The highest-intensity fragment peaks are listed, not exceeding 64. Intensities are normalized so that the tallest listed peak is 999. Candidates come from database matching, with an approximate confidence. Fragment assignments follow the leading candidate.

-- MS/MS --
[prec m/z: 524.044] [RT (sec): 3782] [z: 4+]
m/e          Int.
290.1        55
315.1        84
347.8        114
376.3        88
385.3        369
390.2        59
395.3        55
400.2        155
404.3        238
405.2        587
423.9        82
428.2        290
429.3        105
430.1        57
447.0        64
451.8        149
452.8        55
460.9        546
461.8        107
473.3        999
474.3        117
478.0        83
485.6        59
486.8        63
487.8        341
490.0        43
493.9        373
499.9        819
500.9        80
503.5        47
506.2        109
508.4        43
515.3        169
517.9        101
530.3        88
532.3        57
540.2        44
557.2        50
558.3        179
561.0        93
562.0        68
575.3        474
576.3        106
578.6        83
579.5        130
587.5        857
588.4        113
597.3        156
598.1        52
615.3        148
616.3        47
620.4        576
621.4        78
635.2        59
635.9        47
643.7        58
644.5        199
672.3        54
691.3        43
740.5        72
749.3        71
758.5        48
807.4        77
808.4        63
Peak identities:
| m/z | ion |
|---|---|
| 290.1 | y2 +DR |
| 615.3 | y5 +DPI |
| 530.3 | y7^2 +SK(tmt) |
| 587.5 | y8^2 +N |
| 597.3 | b6 |
| 347.8 | b7^2 +P |
| 807.4 | b8 +L |
| 404.3 | b8^2 |
| 460.9 | b9^2 +L |
| 517.9 | b10^2 +N |
| 451.8 | b9-H2O^2 |
| 499.9 | y11^3 or y4 |
| 598.1 | b6+i |
| 616.3 | y5+i |
Likeliest peptide: SVHSSVPLLNSK(tmt)DPIDR
Match confidence: firm
Mods: a TMT 6/10/11-plex tag on K12
Elemental formula: C88[13C]4H154N25[15N]O29
Theoretical neutral mass: 2092.1480 Da
Explained intensity: 32%
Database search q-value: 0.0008
Taxon: Homo sapiens
Neutral mass: 2092.147 Da

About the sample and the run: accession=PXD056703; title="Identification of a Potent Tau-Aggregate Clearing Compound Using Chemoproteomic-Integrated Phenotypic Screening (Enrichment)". Sample organism: Homo sapiens. Conditions of this sample: strain: SH-SY5Y; material: cell lysate; extract: streptavidin enrichment of probe-labelled proteins. Proteolytic enzyme: trypsin. Instrument: Orbitrap Fusion Lumos, CID. Expect fragment mass errors of up to 0.5 m/z.